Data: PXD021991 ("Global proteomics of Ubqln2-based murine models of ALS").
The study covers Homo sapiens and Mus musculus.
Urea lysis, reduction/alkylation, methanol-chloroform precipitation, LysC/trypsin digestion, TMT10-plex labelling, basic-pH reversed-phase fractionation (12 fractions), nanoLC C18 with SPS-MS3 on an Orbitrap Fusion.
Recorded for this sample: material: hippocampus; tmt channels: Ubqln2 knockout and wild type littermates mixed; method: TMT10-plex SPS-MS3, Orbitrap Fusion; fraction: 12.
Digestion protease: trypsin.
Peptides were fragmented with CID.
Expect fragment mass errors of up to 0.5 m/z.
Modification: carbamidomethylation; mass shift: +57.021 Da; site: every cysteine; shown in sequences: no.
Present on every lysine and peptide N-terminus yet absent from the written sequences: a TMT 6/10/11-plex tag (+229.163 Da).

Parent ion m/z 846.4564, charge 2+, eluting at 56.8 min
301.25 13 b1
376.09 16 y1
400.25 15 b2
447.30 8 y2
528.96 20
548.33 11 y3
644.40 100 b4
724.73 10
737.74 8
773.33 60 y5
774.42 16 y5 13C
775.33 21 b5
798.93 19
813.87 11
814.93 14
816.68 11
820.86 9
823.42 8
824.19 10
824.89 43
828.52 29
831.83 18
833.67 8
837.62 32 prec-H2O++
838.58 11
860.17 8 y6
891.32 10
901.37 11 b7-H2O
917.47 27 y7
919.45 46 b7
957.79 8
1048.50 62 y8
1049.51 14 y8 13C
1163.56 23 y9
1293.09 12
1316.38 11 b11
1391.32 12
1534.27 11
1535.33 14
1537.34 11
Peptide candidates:
1. AVEDMGSPQTAK | secure
Chemical formula: C66[13C]8H124N16[15N]2O24S
Precursor error: +1.0 ppm
Share of listed intensity explained: 62%
Bonds covered: 10 of 11
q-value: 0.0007
Neutral mass: 1690.898 Da